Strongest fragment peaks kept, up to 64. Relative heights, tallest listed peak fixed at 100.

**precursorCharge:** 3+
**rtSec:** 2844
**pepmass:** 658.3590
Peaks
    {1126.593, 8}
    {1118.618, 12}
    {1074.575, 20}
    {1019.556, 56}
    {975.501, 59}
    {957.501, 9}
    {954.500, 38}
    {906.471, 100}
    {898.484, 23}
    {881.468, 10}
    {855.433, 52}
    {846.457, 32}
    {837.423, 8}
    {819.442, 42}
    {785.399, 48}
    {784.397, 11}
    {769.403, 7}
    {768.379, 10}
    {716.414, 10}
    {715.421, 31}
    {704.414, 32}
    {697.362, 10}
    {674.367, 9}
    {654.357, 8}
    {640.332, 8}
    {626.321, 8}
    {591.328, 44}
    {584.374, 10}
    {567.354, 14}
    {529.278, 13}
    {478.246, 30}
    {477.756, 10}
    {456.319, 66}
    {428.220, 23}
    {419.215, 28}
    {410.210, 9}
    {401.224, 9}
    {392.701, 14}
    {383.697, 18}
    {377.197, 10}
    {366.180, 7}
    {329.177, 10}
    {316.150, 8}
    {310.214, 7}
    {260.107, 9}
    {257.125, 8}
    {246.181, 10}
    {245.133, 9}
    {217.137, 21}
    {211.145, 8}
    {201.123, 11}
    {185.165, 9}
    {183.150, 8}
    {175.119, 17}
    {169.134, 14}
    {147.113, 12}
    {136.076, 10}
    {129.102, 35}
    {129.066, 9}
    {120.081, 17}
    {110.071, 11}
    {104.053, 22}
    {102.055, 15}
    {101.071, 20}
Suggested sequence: GAGKNPTASAVISDIITAMR, probability 0.99
Formula: C83H145N25O28S
Explained intensity: 52%
Cleavages seen: 14 of 19
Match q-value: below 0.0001
Species: Akkermansia muciniphila
Explained peaks:
101.07,a2
104.05,imm. M
129.07,b2
175.12,y1
201.12,internal IS
316.15,internal ISD
377.20,y3
383.70,b9-18^2
392.70,b9^2
401.22,y7-18^2
410.21,b5-18
419.22,b10-18^2
428.22,b5
477.76,b11^2
478.25,y4
591.33,y5
626.32,b7
674.37,y13^2
697.36,b8
704.41,y6
784.40,b9
819.44,y7
837.42,b10-18
855.43,b10
906.47,y8
954.50,b11
1019.56,y9
1118.62,y10

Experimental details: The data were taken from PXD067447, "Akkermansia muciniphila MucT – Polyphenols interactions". Sample from Akkermansia muciniphila ATCC BAA-835. Recorded for this sample: strain: MucT (ATCC BAA-835); material: cells; medium: basal medium; treatment: vehicle control; time: 21 h. Digestion protease: trypsin. MS instrument: Orbitrap Exploris 480 | fragmentation: HCD.